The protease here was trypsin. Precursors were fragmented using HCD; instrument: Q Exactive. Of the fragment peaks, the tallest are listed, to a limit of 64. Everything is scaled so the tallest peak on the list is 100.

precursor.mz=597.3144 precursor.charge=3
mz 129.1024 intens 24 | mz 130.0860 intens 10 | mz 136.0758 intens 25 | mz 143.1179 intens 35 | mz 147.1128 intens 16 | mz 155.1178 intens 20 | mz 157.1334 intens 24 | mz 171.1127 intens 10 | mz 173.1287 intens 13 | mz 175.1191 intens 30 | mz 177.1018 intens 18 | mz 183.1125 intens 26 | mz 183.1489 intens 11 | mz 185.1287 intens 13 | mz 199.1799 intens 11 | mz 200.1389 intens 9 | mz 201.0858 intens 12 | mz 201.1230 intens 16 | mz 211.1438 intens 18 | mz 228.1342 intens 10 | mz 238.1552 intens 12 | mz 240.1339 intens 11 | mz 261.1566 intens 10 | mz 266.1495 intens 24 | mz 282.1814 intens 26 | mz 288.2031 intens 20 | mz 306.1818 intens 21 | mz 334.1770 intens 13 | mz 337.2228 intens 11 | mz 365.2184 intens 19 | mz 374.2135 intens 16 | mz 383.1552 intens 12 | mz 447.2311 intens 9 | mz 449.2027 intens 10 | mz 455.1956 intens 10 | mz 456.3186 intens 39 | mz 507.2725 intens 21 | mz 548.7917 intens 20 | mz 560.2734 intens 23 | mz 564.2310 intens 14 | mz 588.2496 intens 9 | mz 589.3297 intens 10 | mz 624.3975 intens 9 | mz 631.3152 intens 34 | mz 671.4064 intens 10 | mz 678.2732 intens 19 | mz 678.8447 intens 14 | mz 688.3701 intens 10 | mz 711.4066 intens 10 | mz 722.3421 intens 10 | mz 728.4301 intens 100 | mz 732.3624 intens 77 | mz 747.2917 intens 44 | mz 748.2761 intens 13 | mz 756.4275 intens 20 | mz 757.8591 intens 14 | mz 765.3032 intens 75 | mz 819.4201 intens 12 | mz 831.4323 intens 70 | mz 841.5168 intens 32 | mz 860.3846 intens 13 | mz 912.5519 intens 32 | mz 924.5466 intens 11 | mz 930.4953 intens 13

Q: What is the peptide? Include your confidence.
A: [Carbamidomethyl]-IYDDNSLAIGNTPLVK (fairly high)

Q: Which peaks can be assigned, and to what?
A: y1-H2O = 129.1024, y1-NH3 = 130.0860, imm. Y = 136.0758, a1 = 143.1179, y1 = 147.1128, int. LA-CO = 157.1334, b1 = 171.1127, int. SL-CO = 173.1287, int. SL-H2O = 183.1125, int. PL-CO = 183.1489, int. LA = 185.1287, int. SL = 201.1230, int. PL = 211.1438, a2 = 306.1818, b2 = 334.1770, b3 = 449.2027, y4 = 456.3186, b4 = 564.2310, y6 = 671.4064, b5 = 678.2732, y7-NH3 = 711.4066, y7 = 728.4301, b6-H2O = 747.2917, b6-NH3 = 748.2761, b6 = 765.3032, y8 = 841.5168, b7-H2O = 860.3846, y9 = 912.5519

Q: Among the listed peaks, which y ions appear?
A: y1, y4, y6, y7, y8 and y9.

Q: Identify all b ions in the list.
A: b1, b2, b3, b4, b5 and b6.

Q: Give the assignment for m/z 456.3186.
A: m/z 456.3186 is y4: the last 4 residues (PLVK), charge 1+.

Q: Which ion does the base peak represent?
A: m/z 728.4301 corresponds to y7, i.e. the last 7 residues (GNTPLVK), charge 1+.